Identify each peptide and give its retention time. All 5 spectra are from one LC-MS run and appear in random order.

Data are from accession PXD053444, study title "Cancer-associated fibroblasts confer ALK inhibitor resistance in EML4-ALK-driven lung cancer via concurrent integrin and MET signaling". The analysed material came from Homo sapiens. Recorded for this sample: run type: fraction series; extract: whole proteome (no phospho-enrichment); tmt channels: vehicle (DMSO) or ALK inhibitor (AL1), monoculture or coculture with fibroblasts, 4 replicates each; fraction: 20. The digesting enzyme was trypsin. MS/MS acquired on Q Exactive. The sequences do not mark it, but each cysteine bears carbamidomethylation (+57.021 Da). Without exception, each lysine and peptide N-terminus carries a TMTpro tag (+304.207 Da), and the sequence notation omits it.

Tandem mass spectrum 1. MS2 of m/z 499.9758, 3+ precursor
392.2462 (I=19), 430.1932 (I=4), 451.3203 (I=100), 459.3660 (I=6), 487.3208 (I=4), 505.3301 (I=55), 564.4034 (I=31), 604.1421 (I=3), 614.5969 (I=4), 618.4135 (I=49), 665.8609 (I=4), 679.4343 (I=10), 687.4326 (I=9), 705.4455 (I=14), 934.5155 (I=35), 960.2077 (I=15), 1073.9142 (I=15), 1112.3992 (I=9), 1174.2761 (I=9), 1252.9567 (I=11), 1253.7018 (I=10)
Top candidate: SLLSNDLK - very strong
Fragment matches: y1 at 451.3203, y2 at 564.4034, y3 at 679.4343, b1 at 392.2462, b2 at 505.3301, b3 at 618.4135, b4 at 705.4455, b6 at 934.5155, b2-H2O at 487.3208, b4-H2O at 687.4326, int(LSND) at 430.1932
Eluted at 53.9 min

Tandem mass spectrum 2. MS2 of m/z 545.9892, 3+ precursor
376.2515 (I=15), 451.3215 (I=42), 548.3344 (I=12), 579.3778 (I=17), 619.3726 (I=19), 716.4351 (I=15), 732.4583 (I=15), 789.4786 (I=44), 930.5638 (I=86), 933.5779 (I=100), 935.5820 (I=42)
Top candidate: TAAALGMHQK - very strong
Fragment matches: y1 at 451.3215, y2 at 579.3778, y3 at 716.4351, b3 at 548.3344, b4 at 619.3726, b5 at 732.4583, b6 at 789.4786
Eluted at 36.8 min

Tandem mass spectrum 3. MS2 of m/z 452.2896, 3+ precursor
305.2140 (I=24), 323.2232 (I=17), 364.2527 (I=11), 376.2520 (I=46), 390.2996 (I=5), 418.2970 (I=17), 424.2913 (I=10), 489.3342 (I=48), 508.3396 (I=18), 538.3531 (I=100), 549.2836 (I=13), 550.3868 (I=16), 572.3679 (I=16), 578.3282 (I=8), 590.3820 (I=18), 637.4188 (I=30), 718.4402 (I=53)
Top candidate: AITQVSK - strong; or ALTQVSK - very weak
Fragment matches for the leading candidate: y2 at 538.3531, y3 at 637.4188, b1 at 376.2520, b2 at 489.3342, b3 at 590.3820, b4 at 718.4402, b3-H2O at 572.3679, tag ion at 305.2140
Eluted at 41.5 min

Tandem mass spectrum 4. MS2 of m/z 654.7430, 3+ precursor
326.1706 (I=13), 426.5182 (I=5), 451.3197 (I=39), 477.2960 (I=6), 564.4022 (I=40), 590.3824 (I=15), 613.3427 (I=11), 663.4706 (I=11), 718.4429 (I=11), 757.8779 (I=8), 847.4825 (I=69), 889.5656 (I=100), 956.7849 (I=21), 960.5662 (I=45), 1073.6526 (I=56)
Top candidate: ATLQEILPEVLK - very strong
Fragment matches: y1 at 451.3197, y2 at 564.4022, y3 at 663.4706, y5 at 889.5656, b2 at 477.2960, b3 at 590.3824, b4 at 718.4429, b5 at 847.4825, b6 at 960.5662, b7 at 1073.6526, int(PEV) at 326.1706
Eluted at 76.8 min

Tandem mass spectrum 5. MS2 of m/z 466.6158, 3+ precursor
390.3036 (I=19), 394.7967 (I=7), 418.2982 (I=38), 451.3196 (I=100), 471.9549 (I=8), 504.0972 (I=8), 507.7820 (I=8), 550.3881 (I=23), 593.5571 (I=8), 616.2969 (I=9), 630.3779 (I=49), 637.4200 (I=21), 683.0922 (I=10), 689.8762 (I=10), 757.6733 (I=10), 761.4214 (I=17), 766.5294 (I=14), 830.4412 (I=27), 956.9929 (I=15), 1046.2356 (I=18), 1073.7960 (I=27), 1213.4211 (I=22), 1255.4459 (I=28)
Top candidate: LPDMSVK - very strong
Fragment matches: y1 at 451.3196, y2 at 550.3881, y3 at 637.4200, b1 at 418.2982, b3 at 630.3779, b4 at 761.4214, b5-H2O at 830.4412, a1 at 390.3036
Eluted at 54.6 min